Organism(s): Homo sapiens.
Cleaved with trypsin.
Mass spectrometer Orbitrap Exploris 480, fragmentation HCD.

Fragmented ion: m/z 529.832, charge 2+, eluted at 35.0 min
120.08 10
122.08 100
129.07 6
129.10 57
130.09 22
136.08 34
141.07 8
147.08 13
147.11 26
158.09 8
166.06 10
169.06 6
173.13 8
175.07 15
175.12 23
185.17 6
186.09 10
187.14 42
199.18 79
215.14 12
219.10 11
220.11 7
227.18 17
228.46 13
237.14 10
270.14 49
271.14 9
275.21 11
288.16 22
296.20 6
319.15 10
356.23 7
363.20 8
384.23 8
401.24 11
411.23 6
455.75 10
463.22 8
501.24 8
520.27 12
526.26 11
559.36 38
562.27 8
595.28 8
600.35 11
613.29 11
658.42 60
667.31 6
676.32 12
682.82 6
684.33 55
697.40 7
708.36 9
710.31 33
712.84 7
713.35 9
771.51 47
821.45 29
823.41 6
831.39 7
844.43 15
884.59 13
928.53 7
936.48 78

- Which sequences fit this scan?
  SSLLVGNLKK
Probability correct: 99%

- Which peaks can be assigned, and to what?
  147.11 [y1 +K], 275.21 [y2 +K], 559.36 [y5 +GNL], 658.42 [y6 +V], 771.51 [y7 +L], 884.59 [y8 +L], 175.07 [b2 +SS], 288.16 [b3 +L], 401.24 [b4 +L], 129.10 [y1-H2O], 130.09 [y1-NH3], 270.14 [b3-H2O], 147.08 [a2], 271.14 [internal VGN], 356.23 [internal NLK], 384.23 [internal LVGN]

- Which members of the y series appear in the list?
  y1, y2, y5, y6, y7 and y8.

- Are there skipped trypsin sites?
  1, after K9.